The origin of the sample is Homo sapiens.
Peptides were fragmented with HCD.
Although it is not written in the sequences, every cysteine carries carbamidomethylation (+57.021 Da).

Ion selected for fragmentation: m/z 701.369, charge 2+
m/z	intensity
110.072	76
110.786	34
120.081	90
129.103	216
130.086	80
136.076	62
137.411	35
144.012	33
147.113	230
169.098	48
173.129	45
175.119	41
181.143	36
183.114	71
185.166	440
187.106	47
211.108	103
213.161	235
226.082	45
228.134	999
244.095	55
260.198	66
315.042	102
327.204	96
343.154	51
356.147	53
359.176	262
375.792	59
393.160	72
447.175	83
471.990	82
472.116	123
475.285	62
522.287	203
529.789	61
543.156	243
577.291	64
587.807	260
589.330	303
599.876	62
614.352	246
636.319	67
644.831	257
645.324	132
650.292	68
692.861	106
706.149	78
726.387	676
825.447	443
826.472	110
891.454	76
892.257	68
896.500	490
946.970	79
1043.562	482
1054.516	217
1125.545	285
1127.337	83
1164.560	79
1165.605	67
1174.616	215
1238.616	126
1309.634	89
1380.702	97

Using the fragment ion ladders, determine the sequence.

A neutral mass of 1400.723 Da follows from the precursor at m/z 701.369 with charge 2+.

y ions: C-terminus first, starting mass water plus a proton (19.018):
y1 147.113: +128.095 = K
y2 260.198: +113.085 = L/I
y4 475.285: +215.087 = tentatively N + T, or Q + S, order unknown
y5 589.330: +114.045 = N
y6 726.387: +137.057 = H
y7 825.447: +99.060 = V
y8 896.500: +71.053 = A
y9 1043.562: +147.062 = F
y10 1174.616: +131.054 = M
Final y -> MH+: 227.11 = tentatively L/I + N, or Q + V, order unknown

b series read N-terminus first; origin at a proton (1.007):
b2 228.134: +227.127 = tentatively A + R, or L/I + N, or Q + V, order unknown
b3 359.176: +131.042 = M
b5 577.291: +218.115 = tentatively A + F, order unknown

The steps fix [gap 227.127]MFAVHN[gap 215.087]LK, where a mass stands for residues that they leave open. Each L may be isoleucine.

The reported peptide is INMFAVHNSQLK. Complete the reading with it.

Gap 227.127 -> IN (227.127)
Gap 215.087 -> SQ (215.091)
The peptide's calculated mass is 1400.723 Da.

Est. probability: 0.99
Fragment assignments:
m/z 110.07: Imm-H
m/z 120.08: Imm-F
m/z 129.10: y1-H2O
m/z 130.09: y1-NH3
m/z 147.11: y1
m/z 211.11: b2-NH3
m/z 228.13: b2
m/z 260.20: y2
m/z 359.18: b3
m/z 393.16: int(NMF)
m/z 475.29: y4
m/z 522.29: y9++
m/z 577.29: b5
m/z 587.81: y10++
m/z 589.33: y5
m/z 636.32: y11-NH3++
m/z 644.83: y11++
m/z 692.86: p-NH3++
m/z 726.39: y6
m/z 825.45: y7
m/z 896.50: y8
m/z 1043.56: y9
m/z 1174.62: y10
m/z 1238.62: b11-NH3